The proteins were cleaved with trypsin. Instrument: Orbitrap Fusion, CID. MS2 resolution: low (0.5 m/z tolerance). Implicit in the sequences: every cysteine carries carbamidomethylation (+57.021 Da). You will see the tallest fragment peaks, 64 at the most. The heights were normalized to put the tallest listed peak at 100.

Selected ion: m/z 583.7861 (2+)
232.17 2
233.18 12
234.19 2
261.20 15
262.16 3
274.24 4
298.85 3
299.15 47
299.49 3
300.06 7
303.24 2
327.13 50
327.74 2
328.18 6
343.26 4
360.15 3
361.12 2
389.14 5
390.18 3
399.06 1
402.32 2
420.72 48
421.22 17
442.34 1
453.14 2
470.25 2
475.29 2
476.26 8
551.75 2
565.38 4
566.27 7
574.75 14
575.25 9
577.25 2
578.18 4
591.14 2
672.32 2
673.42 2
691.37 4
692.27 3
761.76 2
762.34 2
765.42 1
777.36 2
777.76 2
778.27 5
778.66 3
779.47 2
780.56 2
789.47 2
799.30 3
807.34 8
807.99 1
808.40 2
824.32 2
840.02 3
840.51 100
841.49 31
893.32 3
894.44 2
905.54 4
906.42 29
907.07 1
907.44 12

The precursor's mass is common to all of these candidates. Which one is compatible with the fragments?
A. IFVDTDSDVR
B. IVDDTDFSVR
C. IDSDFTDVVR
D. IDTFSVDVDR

It is A, IFVDTDSDVR. Matched b and y fragment ions: 13 for A, 4 for B, 3 for C and 2 for D.

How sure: 99%
Ion assignments: 233.18 a2; 261.20 b2; 274.24 y2; 360.15 b3; 389.14 y3; 475.29 b4; 476.26 y4; 574.75 p-H2O++; 691.37 b6; 778.27 b7; 807.34 y7; 893.32 b8; 894.44 b8 isotope; 906.42 y8